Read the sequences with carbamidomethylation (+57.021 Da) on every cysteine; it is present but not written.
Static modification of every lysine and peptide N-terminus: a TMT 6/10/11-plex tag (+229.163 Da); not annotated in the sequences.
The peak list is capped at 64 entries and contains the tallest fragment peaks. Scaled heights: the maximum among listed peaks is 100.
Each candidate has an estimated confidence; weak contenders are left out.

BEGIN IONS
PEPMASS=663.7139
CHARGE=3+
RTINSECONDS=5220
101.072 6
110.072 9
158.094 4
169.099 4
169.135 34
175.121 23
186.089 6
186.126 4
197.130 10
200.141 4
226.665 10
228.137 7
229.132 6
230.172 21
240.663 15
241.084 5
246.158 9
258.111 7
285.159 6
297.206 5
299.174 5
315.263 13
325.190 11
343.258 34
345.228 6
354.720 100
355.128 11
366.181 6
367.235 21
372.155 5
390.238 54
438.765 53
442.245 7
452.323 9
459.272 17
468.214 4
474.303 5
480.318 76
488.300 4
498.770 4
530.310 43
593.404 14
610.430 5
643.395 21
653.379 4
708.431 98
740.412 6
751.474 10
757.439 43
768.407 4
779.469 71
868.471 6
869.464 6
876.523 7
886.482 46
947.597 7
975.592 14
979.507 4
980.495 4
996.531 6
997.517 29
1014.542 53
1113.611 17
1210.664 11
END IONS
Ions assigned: 175.121 (y1 +R); 246.158 (y2 +A); 345.228 (y3 +V); 459.272 (y4 +N); 530.310 (y5 +A); 643.395 (y6 +L); 757.439 (y7 +N); 886.482 (y8 +E); 1014.542 (y9 +Q); 1113.611 (y10 +V); 1210.664 (y11 +P); 343.258 (b1 +I); 480.318 (b2 +H); 240.663 (b2^2); 593.404 (b3 +L); 297.206 (b3^2); 708.431 (b4 +D); 354.720 (b4^2); 779.469 (b5 +A); 390.238 (b5^2); 876.523 (b6 +P); 438.765 (b6^2); 975.592 (b7 +V); 488.300 (b7^2); 158.094 (y1-NH3); 229.132 (y2-NH3); 442.245 (y4-NH3); 740.412 (y7-NH3); 868.471 (y8-H2O); 869.464 (y8-NH3); 996.531 (y9-H2O); 997.517 (y9-NH3); 498.770 (y9-H2O^2); 315.263 (a1); 452.323 (a2); 751.474 (a5); 947.597 (a7); 169.099 (internal AP); 169.135 (internal PV-CO); 186.089 (internal AN); 197.130 (internal PV); 200.141 (internal VQ-CO); 228.137 (internal VQ); 258.111 (internal QE); 285.159 (internal ANV); 299.174 (internal NLA); 325.190 (internal PVQ); 366.181 (internal HLD); 372.155 (internal QEN); 101.072 (Imm-Q); 110.072 (Imm-H); 230.172 (tag ion)
Candidates, best first:
- IHLDAPVQENLANVAR 99%
Theoretical neutral mass: 1988.1006 Da
Error: +9.7 ppm
Cleavages seen: 15 of 15
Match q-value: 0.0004
Species: Desulfitobacterium hafniense
Stretches of unproven order: none

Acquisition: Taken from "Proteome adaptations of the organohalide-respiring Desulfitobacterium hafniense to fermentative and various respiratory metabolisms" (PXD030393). The sample under study is from Desulfitobacterium hafniense DCB-2. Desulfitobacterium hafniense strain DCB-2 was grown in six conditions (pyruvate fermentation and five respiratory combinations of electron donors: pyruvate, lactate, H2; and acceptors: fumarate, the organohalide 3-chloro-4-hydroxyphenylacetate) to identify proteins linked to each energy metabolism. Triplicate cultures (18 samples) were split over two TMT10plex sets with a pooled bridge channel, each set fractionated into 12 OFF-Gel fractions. Recorded for this sample: strain: DCB-2; material: cells; extract: OFF-Gel peptide fraction; fraction: 04. Digestion enzyme: trypsin. Run on Orbitrap Fusion Lumos, fragmented with HCD.